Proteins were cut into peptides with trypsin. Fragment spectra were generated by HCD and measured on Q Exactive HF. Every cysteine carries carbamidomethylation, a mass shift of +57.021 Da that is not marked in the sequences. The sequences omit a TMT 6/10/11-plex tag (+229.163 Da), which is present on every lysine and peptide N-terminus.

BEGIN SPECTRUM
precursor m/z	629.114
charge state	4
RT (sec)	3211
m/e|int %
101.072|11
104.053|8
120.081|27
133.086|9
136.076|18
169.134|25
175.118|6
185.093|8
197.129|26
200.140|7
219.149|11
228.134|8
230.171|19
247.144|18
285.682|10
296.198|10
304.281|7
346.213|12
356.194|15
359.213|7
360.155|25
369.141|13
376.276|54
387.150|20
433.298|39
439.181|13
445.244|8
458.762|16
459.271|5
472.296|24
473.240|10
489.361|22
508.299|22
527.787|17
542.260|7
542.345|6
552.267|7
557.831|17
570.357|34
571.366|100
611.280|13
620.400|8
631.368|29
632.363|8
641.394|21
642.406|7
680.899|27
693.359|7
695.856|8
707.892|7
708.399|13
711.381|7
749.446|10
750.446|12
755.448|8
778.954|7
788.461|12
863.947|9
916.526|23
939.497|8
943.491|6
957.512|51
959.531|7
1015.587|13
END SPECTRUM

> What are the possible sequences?
- ELVPSSDPVVFVVGAFAHGK - 0.99

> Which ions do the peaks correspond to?
120.081: imm(F)
169.134: VP-CO internal
185.093: PS internal
197.129: VP internal
219.149: VF-CO internal
228.134: VGA internal
230.171: cleaved tag
247.144: VF internal
285.682: y3²⁺
296.198: PVV internal
346.213: VVF internal
359.213: b1
376.276: y1
387.150: PSSD internal
433.298: y2
458.762: y7²⁺
472.296: b2
508.299: y8²⁺
557.831: y9²⁺
570.357: y3
571.366: b3
631.368: y10²⁺
641.394: y4
680.899: y11²⁺
755.448: b5
778.954: y13²⁺
788.461: y5
916.526: y7
939.497: b7-H2O
957.512: b7
1015.587: y8

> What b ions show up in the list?
b1, b2, b3, b5 and b7.

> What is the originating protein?
18S rRNA (pseudouridine(1248)-N1)-methyltransferase (Emg1, A6ILJ1), residues 188 to 207.